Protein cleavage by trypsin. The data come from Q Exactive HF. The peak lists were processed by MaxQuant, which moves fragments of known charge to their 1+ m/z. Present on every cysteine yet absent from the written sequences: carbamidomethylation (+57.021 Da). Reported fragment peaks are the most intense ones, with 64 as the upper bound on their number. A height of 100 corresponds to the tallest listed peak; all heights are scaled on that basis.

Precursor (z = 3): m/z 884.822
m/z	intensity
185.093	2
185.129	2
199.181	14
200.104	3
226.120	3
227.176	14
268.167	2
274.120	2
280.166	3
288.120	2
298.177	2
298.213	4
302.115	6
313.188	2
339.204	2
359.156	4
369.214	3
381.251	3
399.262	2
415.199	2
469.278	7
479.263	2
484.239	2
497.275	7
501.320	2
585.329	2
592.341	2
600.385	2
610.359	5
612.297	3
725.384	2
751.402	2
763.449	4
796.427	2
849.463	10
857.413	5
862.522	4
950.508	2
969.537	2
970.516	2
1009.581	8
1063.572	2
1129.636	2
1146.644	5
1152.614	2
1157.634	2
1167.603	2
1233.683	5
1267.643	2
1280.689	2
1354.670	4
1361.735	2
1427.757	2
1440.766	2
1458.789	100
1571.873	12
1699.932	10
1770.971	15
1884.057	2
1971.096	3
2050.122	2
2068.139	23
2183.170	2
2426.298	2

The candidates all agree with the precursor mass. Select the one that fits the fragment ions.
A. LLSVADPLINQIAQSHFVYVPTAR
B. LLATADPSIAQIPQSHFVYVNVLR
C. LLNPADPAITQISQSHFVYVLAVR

Best fit: B
Count the b and y ions that match: 2 for A, 21 for B and 2 for C.

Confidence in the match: 99%
Interpreted peaks: {"501.320": "y(4)", "600.385": "y(5)", "763.449": "y(6)", "862.522": "y(7)", "1009.581": "y(8)", "1146.644": "y(9)", "1233.683": "y(10)", "1361.735": "y(11)", "1458.789": "y(12)", "1571.873": "y(13)", "1699.932": "y(14)", "1770.971": "y(15)", "1884.057": "y(16)", "1971.096": "y(17)", "2068.139": "y(18)", "2183.170": "y(19)", "2426.298": "y(22)", "227.176": "b(2)", "298.213": "b(3)", "399.262": "b(4)", "585.329": "b(6)", "1440.766": "y(12)-H2O", "2050.122": "y(18)-H2O", "381.251": "b(4)-H2O", "751.402": "b(8)-H2O", "1063.572": "b(11)-H2O", "199.181": "a(2)", "185.093": "PS internal", "185.129": "LA internal", "200.104": "AQ internal", "226.120": "PQ internal", "280.166": "PSI-H2O internal", "288.120": "TAD internal", "298.177": "PSI internal", "313.188": "IAQ internal", "339.204": "QIP internal", "359.156": "ATAD internal", "369.214": "PSIA internal", "497.275": "PSIAQ internal", "610.359": "PSIAQI internal"}